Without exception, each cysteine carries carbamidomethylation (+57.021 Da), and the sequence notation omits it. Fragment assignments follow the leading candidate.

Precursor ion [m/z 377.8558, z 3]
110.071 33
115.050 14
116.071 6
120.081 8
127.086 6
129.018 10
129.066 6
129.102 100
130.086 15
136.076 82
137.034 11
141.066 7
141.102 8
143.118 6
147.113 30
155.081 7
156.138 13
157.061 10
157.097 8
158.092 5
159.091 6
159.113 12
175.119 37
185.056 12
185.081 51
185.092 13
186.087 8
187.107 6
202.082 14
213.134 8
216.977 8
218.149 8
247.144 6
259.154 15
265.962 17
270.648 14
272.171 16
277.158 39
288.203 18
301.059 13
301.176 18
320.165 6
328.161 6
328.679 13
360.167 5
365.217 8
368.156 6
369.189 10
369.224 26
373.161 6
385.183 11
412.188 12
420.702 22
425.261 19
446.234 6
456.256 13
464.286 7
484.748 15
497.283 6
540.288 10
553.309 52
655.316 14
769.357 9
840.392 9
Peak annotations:
175.119 → y1 +R
288.203 → y2 +I
425.261 → y3 +H
213.134 → y3^2
540.288 → y4 +D
270.648 → y4^2
655.316 → y5 +D
328.161 → y5^2
769.357 → y6 +N
385.183 → y6^2
840.392 → y7 +A
420.702 → y7^2
484.748 → y8^2 +K
158.092 → y1-NH3
412.188 → y7-NH3^2
110.071 → imm. H
136.076 → imm. Y
Assignment: YKANDDHIR, almost certain
Chemical formula: C48H74N16O16
Calculated monoisotopic mass: 1130.5469 Da
Error: -1.1 ppm
Intensity explained: 32%
Cleavages seen: 8 of 8
From protein: Zuotin and related molecular chaperones (DnaJ superfamily), contains DNA-binding domains (A0A0F7SL72)
Residues: 119-127
Precursor neutral mass: 1130.546 Da
Order not fixed by the main ion series: none

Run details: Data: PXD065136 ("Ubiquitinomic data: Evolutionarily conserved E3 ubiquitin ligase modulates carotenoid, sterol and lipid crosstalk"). The sample was taken from Phaffia rhodozyma. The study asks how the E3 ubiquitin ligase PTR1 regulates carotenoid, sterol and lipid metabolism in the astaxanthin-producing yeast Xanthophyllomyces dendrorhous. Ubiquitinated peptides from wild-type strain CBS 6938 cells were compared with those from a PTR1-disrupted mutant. The sample: strain: CBS 6938; material: cells; time: 12 h culture; extract: K-ε-GG ubiquitin remnant peptide enrichment. Proteolysis was carried out with trypsin. Fragmentation was carried out by HCD, with Q Exactive HF-X as the instrument.